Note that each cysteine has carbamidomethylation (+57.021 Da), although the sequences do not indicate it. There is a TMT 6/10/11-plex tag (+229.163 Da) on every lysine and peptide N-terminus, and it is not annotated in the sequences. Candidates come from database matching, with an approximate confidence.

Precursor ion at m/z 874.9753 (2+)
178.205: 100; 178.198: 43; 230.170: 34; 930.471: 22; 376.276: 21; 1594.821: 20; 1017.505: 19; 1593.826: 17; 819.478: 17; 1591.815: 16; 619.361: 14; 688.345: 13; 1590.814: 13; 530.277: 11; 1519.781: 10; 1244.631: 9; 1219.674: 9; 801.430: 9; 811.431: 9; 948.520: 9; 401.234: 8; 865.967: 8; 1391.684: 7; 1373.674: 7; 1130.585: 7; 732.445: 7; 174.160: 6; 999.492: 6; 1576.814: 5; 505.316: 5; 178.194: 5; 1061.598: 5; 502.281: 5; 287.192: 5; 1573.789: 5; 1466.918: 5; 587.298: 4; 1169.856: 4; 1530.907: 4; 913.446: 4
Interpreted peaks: 376.28 = y1 +K; 505.32 = y2 +E; 619.36 = y3 +N; 732.45 = y4 +I; 819.48 = y5 +S; 948.52 = y6 +E; 1061.60 = y7 +L; 1219.67 = y9 +GT; 287.19 = b1 +G; 401.23 = b2 +N; 530.28 = b3 +E; 587.30 = b4 +G; 688.35 = b5 +T; 801.43 = b6 +L; 930.47 = b7 +E; 1017.51 = b8 +S; 1130.59 = b9 +I; 1244.63 = b10 +N; 1373.67 = b11 +E; 913.45 = b7-NH3; 999.49 = b8-H2O; 502.28 = a3; 865.97 = parent-H2O(2+); 230.17 = whole tag
Best hit: GNEGTLESINEK (prob. 99%)
Mods: only the fixed ones; Formula: C68[13C]8H127N17[15N]2O27; Explained intensity: 49%; Cleavages seen: 11 of 11; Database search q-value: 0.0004; Observed mass: 1747.936 Da; Order taken from the database: none

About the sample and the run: The sample was sourced from Mus musculus. Experimental condition: run type: fraction series; material: liver; genotype: Hlcs floxed; time: 24 h fasted; tmt mix: eGFP-injected control and iCre-injected Hlcs liver knockout; fraction: 20. The digestion used trypsin. Mass spectrometer: Orbitrap Fusion Lumos. Fragmentation method: HCD.